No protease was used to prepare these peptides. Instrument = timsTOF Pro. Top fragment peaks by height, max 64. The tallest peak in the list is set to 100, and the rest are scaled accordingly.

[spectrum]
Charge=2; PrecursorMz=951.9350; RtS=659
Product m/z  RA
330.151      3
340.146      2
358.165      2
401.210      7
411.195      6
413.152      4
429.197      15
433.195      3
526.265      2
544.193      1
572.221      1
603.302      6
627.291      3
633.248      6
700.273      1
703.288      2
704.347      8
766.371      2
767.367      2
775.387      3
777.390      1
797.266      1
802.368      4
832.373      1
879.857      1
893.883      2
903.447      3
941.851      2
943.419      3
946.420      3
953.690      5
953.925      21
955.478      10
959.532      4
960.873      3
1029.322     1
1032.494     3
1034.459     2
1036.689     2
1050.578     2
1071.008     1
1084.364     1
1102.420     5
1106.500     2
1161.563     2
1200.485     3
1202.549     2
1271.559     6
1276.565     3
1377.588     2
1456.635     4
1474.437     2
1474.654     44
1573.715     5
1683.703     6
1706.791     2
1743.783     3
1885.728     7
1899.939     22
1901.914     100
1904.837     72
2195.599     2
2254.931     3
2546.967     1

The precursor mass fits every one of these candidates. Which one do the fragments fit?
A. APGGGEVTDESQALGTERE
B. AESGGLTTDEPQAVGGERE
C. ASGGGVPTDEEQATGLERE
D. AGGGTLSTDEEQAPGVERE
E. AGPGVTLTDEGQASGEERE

Answer: C

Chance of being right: 0.99
Marked peaks: 401.210: a6; 411.195: b6-H2O; 429.197: b6; 433.195: y3; 526.265: b7; 603.302: y5; 704.347: y6; 775.387: y7; 903.447: y8; 943.419: precursor-NH3^2; 1032.494: y9; 1276.565: y11; 1377.588: y12; 1456.635: y13-H2O; 1474.654: y13; 1573.715: y14